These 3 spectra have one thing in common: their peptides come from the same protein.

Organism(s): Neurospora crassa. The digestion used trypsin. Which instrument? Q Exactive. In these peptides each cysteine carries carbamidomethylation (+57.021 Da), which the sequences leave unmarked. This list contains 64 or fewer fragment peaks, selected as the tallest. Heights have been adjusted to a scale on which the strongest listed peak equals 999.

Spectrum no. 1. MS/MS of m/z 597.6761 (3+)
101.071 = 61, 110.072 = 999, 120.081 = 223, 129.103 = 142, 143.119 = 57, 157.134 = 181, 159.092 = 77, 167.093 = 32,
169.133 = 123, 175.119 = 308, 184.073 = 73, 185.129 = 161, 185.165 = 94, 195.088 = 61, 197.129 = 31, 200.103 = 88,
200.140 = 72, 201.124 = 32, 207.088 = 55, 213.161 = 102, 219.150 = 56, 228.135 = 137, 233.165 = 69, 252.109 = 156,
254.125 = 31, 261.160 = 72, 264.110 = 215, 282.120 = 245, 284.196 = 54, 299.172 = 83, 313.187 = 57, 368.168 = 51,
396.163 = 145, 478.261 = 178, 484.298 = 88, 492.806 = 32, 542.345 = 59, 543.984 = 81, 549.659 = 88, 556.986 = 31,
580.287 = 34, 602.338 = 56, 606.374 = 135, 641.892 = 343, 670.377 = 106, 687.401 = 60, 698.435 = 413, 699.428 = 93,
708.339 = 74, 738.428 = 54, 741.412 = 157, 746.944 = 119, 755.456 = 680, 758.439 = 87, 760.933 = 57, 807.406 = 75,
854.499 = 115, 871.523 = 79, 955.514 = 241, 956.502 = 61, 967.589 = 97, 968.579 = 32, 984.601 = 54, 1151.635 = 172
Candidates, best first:
* SGHNLAQVLLAWGLRR [very high, 99%]
What each peak is: Imm-H at 110.072, y(13)²⁺ at 755.456, y(12)²⁺ at 698.435, y(11)²⁺ at 641.892, y(1) at 175.119, b(3) at 282.120, b(3)-H2O at 264.110, int LA-CO at 157.134, int LA at 185.129, y(6)-NH3 at 741.412, int HN at 252.109, b(4) at 396.163, int NL at 228.135, y(10)²⁺ at 606.374, y(13)-NH3²⁺ at 746.944, y(7)-NH3 at 854.499, y(5)-NH3 at 670.377, int VL at 213.161, y(8)-NH3 at 967.589, int VL-CO at 185.165, y(4)-NH3 at 484.298, int AQ at 200.103, y(14)³⁺ at 549.659, y(6) at 758.439, int NLA at 299.172, y(7) at 871.523, Imm-W at 159.092, b(8) at 807.406, b(7) at 708.339, int NL-CO at 200.140, int GH at 195.088, Imm-Q at 101.071, y(5) at 687.401, y(9)²⁺ at 542.345, int LAQ at 313.187, y(8) at 984.601, a(4) at 368.168, b(6) at 580.287, int GH-CO at 167.093, y(8)²⁺ at 492.806, a(3) at 254.125

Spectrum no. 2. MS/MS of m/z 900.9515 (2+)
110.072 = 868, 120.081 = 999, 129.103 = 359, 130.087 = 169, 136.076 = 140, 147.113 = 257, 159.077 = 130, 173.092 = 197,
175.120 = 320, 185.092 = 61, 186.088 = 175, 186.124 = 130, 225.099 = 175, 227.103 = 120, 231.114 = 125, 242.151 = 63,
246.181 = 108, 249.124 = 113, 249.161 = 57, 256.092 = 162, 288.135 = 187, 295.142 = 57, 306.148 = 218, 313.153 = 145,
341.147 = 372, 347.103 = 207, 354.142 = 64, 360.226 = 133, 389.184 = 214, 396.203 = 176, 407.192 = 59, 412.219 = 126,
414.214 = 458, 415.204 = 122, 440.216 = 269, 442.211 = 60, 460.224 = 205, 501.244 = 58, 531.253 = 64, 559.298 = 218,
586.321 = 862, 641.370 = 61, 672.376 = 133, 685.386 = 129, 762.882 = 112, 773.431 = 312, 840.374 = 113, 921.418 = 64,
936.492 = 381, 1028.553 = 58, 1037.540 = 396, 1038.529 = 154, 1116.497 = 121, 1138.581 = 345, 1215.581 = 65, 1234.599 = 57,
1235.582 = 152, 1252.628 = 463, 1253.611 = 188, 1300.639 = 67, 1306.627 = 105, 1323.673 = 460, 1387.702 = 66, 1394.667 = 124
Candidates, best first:
* TGFTAANTTYTLNNGVR [very high, 99%]
What each peak is: Imm-F at 120.081, y(11) at 1252.628, y(12) at 1323.673, y(9) at 1037.540, y(8) at 936.492, y(10) at 1138.581, y(1) at 175.120, y(7) at 773.431, y(5) at 559.298, b(3) at 306.148, b(4)-H2O at 389.184, b(5)-H2O at 460.224, int TA at 173.092, b(3)-H2O at 288.135, int AN at 186.088, Imm-Y at 136.076, y(6) at 672.376, b(2) at 159.077, int FT-H2O at 231.114, int FT at 249.124, y(12)-NH3 at 1306.627, b(6)-H2O at 531.253, b(4) at 407.192, y(11)-H2O at 1234.599

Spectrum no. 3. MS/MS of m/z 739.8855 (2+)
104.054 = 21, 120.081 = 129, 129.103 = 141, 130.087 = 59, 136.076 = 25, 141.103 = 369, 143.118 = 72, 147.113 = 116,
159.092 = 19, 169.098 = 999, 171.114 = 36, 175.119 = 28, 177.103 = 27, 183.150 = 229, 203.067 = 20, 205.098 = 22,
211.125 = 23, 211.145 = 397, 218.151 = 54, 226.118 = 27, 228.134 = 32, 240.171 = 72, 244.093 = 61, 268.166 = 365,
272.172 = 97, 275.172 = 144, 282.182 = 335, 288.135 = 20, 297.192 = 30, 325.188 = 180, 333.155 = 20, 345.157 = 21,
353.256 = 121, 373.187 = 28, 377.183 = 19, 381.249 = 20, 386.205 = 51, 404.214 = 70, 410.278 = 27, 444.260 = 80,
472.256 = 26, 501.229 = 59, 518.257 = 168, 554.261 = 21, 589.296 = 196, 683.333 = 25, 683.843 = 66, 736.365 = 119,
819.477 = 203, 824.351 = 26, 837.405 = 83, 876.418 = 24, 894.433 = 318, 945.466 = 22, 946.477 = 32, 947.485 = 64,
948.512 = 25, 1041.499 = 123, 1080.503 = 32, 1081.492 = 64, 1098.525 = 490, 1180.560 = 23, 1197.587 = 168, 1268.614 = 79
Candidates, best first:
* IPAVGFGTFANEGAK [very high, 99%]
What each peak is: int PA at 169.098, y(11) at 1098.525, b(2) at 211.145, int PA-CO at 141.103, int PAV at 268.166, b(3) at 282.182, y(9) at 894.433, a(2) at 183.150, y(6) at 589.296, int PAVG at 325.188, y(5) at 518.257, y(12) at 1197.587, y(3) at 275.172, y(1)-H2O at 129.103, Imm-F at 120.081, y(10) at 1041.499, a(4) at 353.256, y(7) at 736.365, y(1) at 147.113, y(8) at 837.405, y(13) at 1268.614, int AV-CO at 143.118, y(4) at 404.214, y(11)-NH3 at 1081.492, int NE at 244.093, y(1)-NH3 at 130.087, y(5)-NH3 at 501.229, y(2) at 218.151, y(4)-H2O at 386.205, int AV at 171.114, int AVG at 228.134, y(11)-H2O at 1080.503, int GF-CO at 177.103, int PAVGF at 472.256, y(9)-H2O at 876.418, y(12)-NH3 at 1180.560, int GF at 205.098, int FAN at 333.155, b(4) at 381.249, int GTFA at 377.183

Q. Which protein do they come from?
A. Gld1 (gcy-1, Q7S3U4).

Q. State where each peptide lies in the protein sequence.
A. TGFTAANTTYTLNNGVR (2-18), IPAVGFGTFANEGAK (19-33), SGHNLAQVLLAWGLRR (251-266).

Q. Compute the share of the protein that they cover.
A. 48 of 331 residues, which is 15%.